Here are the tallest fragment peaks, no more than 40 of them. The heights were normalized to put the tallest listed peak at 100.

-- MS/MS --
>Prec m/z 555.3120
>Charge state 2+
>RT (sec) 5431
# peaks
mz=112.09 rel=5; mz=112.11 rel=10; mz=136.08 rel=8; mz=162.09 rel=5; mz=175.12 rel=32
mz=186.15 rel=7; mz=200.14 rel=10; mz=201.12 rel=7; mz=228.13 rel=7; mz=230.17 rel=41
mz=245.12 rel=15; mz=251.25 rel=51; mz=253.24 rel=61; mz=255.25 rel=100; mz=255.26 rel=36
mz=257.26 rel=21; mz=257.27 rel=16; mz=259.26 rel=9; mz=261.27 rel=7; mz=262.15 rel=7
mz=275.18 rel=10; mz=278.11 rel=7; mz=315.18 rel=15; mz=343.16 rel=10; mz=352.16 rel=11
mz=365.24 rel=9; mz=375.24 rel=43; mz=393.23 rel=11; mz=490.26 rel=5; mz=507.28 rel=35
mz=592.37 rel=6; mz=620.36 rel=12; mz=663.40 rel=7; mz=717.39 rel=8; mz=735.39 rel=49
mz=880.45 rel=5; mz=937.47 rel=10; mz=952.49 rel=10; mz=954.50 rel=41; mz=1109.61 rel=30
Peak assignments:
* 175.12 = y1
* 262.15 = y2
* 375.24 = y3
* 490.26 = y4
* 717.39 = y6
* 393.23 = b1
* 507.28 = b2
* 620.36 = b3
* 735.39 = b4
* 245.12 = y2-NH3
* 365.24 = a1
* 592.37 = a3
* 1109.61 = prec
* 343.16 = NID internal
* 112.09 = imm(R-NH3)
* 136.08 = imm(Y)
* 230.17 = intact tag
Candidates:
* [TMT6plex]-YNIDLSR (firm, 99%)
Elemental formula: C46[13C]4H81N12[15N]O15 | Calculated monoisotopic mass: 1108.6080 Da | Precursor error: +1.3 ppm | Explained intensity: 41% | Backbone bonds with an ion: 6 of 6 | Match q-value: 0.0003

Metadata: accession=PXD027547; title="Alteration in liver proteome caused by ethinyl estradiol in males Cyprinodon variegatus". Sample from Cyprinodon variegatus. Protein digestion was performed with trypsin. The instrument was LTQ Orbitrap Elite.